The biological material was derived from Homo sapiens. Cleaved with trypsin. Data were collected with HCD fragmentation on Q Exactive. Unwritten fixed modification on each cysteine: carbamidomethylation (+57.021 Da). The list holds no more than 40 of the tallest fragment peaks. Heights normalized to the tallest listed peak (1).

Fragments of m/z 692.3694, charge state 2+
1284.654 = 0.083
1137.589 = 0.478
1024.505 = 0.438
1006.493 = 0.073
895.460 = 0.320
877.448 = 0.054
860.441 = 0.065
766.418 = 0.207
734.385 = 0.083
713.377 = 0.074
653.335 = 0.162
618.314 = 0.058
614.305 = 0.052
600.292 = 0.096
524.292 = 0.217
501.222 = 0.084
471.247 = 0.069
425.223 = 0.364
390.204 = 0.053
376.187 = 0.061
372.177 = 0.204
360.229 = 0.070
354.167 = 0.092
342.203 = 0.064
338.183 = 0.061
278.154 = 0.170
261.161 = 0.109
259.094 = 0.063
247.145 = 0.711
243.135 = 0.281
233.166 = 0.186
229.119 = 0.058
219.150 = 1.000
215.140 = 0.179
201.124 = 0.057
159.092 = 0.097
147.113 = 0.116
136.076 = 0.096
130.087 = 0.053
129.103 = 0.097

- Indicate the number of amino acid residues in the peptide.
  Residue count: 11.

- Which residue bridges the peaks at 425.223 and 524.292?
  The gap amounts to 99.069; the matching residue is valine (V) at residue mass 99.068.

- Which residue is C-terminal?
  It is lysine (K).

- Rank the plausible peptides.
  VFLQ[Deamidated]Q[Deamidated]LEVFMK
Reliability: 0.99

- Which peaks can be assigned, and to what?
  147.113 y1+ +K, 278.154 y2+ +M, 425.223 y3+ +F, 524.292 y4+ +V, 653.335 y5+ +E, 766.418 y6+ +L, 895.460 y7+ +Q[Deamidated], 1024.505 y8+ +Q[Deamidated], 1137.589 y9+ +L, 1284.654 y10+ +F, 247.145 b2+ +VF, 360.229 b3+ +L, 618.314 b5+ +Q[Deamidated]Q[Deamidated], 860.441 b7+ +LE, 129.103 y1-H2O+, 130.087 y1-NH3+, 877.448 y7-H2O+, 1006.493 y8-H2O+, 219.150 a2+, 201.124 internal EV-CO, 215.140 internal LQ[Deamidated]-CO, 229.119 internal EV, 233.166 internal FL-CO, 243.135 internal LQ[Deamidated], 259.094 internal Q[Deamidated]Q[Deamidated], 261.161 internal FL, 342.203 internal LEV, 372.177 internal LQ[Deamidated]Q[Deamidated], 376.187 internal EVF, 390.204 internal FLQ[Deamidated], 471.247 internal Q[Deamidated]LEV, 501.222 internal Q[Deamidated]Q[Deamidated]LE

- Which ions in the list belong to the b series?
  b2, b3, b5 and b7.

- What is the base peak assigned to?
  Ion a2+ is the peak at m/z 219.150: the first 2 residues (VF), charge 1+, minus CO.

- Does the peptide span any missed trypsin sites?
  No missed sites.